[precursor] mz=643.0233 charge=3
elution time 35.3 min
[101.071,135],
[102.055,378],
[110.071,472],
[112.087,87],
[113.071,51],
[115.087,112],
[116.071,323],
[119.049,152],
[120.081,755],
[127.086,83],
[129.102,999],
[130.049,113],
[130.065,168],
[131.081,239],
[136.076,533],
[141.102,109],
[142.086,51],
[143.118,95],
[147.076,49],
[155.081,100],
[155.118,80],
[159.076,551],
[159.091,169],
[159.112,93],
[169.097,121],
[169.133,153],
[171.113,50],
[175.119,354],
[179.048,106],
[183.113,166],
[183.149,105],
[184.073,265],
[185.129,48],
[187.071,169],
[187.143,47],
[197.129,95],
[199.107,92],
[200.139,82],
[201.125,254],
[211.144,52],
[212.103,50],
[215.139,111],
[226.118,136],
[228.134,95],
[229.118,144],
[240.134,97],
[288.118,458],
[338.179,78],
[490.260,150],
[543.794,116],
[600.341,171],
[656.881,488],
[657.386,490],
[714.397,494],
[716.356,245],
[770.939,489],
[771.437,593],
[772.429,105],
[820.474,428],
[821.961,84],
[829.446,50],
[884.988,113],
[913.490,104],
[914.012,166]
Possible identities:
- TGEVLDILTRLPESVER (confidence 99%)
Modifications: none | Theoretical neutral mass: 1926.0422 Da | Matched intensity: 44% | Cleavages seen: 12 of 16 | Source protein: Flotillin-1 (FLOT1, O75955) | Position in protein: 394-410 | Observed mass: 1926.048 Da | Residues the ladder does not order: T9-R10, P12-E13, S14-E16
Ions assigned:
y1: 175.119
y4: 490.260
y6: 716.356
y7: 829.446
y9++: 543.794
y10++: 600.341
y11++: 656.881
y12++: 714.397
y13++: 770.939
y14++: 820.474
y15++: 884.988
y16++: 913.490
b2: 159.076
b3: 288.118
a2: 131.081
immonium E: 102.055
immonium R-NH3: 112.087
y11++ M+1: 657.386
y13++ M+1: 771.437

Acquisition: Sample species: Homo sapiens. Conditions of this sample: strain: EBV-transformed B-lymphoblastoid cell line; material: cells; medium: RPMI with 10% fetal calf serum; extract: HLA-DQ bound peptides, anti-DQ affinity purification and acid elution; method: nano-LC C18, Q Exactive data-dependent acquisition, positive mode. Fragmented using HCD.